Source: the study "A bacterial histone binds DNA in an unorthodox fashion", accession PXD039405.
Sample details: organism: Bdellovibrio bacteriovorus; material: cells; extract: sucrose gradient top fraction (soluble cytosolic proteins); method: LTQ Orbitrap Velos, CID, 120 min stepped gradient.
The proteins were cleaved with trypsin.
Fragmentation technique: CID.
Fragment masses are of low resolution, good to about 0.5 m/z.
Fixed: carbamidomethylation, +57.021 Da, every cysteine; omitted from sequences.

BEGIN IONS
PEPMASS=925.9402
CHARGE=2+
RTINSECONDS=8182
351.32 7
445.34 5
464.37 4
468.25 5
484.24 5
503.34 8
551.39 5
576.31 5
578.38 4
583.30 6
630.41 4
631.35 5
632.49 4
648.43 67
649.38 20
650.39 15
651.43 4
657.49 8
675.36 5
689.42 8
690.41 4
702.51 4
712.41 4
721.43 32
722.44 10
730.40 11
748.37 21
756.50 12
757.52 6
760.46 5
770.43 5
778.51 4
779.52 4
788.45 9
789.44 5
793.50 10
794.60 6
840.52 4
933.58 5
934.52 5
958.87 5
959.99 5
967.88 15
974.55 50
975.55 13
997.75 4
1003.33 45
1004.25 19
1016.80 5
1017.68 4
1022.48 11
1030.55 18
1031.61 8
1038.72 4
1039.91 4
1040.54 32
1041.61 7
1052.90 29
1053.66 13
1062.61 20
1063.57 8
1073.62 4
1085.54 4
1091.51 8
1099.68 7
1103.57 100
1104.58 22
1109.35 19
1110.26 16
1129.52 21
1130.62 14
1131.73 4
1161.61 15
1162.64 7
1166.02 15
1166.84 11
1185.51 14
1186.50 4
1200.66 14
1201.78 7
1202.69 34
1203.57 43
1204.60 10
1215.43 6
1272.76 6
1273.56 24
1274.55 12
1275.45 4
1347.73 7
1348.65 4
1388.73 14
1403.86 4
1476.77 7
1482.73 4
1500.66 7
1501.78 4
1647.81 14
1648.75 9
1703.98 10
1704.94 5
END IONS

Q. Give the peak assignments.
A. y3 = 351.32 | y4 = 464.37 | y5 = 551.39 | y6 = 648.43 | y8 = 974.55 | y9 = 1103.57 | y10 = 1202.69 | y11 = 1273.56 | y12 = 1388.73 | b5 = 578.38 | b7 = 748.37 | b9 = 1040.54 | b10 = 1203.57 | b13 = 1500.66 | b14 = 1647.81 | y6-H2O = 630.41 | y7-H2O = 793.50 | y9-H2O = 1085.54 | b4-H2O = 445.34 | b7-H2O = 730.40 | b9-H2O = 1022.48 | b10-H2O = 1185.51 | b13-H2O = 1482.73 | y7-H2O isotope = 794.60 | y8 isotope = 975.55 | b9 isotope = 1041.61 | y9 isotope = 1104.58 | b10-H2O isotope = 1186.50 | b10 isotope = 1204.60 | y11 isotope = 1274.55 | b14 isotope = 1648.75

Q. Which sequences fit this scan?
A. {"DFSLDAVEYYPSLFGK": "90%"}